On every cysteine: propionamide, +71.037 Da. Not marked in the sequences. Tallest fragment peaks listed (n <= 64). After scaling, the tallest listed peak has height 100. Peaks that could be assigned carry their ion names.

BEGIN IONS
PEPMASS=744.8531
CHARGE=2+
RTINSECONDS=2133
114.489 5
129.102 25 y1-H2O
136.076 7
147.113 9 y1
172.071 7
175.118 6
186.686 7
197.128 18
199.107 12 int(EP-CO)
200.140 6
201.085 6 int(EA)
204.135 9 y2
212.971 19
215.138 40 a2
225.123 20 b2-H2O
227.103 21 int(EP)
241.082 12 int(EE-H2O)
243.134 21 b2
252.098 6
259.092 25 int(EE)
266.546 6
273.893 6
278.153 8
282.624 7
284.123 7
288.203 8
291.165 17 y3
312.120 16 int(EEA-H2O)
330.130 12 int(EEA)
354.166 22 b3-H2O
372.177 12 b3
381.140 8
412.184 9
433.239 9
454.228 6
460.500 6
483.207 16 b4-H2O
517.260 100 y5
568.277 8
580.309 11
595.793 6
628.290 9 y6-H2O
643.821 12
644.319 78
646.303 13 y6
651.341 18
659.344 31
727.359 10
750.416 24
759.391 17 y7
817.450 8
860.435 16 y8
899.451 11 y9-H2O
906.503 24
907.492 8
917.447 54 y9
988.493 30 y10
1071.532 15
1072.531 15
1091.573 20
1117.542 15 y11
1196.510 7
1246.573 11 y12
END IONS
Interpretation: ELEEAGTLEPESGK, probable, 90%
Mass error: -5.0 ppm | Share of listed intensity explained: 55% | Observed mass: 1487.692 Da

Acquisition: Sample source (organism): Bos taurus. Sample details: strain: German Holstein; material: kidney cortex and medulla; medium: total mixed ration, 15% crude protein. Enzyme: trypsin. Data were collected on Q Exactive HF.